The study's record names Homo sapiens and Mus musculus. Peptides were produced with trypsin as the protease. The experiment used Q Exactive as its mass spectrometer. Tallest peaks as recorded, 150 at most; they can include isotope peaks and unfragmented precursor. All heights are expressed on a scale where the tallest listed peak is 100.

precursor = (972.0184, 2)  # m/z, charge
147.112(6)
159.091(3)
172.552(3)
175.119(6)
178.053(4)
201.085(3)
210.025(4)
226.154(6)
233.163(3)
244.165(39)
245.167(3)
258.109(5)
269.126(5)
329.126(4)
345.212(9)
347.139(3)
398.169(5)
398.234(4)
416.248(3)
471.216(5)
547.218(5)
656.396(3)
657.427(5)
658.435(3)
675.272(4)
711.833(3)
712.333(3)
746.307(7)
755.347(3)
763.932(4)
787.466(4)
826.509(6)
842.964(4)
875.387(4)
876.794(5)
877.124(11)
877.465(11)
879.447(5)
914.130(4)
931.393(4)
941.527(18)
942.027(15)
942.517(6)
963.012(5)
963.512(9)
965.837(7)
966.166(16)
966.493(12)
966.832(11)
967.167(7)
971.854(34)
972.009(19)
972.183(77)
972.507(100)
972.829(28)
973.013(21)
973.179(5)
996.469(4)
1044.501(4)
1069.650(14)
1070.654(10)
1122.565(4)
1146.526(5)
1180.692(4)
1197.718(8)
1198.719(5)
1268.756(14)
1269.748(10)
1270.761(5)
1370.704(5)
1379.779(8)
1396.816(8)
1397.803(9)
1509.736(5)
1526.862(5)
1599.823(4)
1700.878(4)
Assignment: AGMSAEQAQGLLEKIATPK
Certainty: very high, 99%
Alternative assignments: none
Chemical formula: C83H143N23O28S
Theoretical neutral mass: 1942.0194 Da
Intensity explained: 29%
Bond coverage: 11 of 18
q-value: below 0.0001
Source protein: Glutathione S-transferase kappa 1 (GSTK1, Q9Y2Q3)
Taxon: Homo sapiens
Fragment assignments: {"147.112": "y1", "201.085": "int(AE)", "226.154": "y2-H2O", "244.165": "y2", "245.167": "y2 isotope", "258.109": "int(EQ)", "329.126": "b4-H2O", "345.212": "y3", "347.139": "b4", "398.234": "y4-H2O", "416.248": "y4", "547.218": "b6", "657.427": "y6", "658.435": "y6 isotope", "675.272": "b7", "746.307": "b8", "931.393": "b10", "963.012": "precursor-H2O^2", "963.512": "precursor-NH3^2", "972.009": "precursor^2", "1069.650": "y10", "1070.654": "y10 isotope", "1180.692": "y11-NH3", "1197.718": "y11", "1198.719": "y11 isotope", "1268.756": "y12", "1379.779": "y13-NH3", "1396.816": "y13"}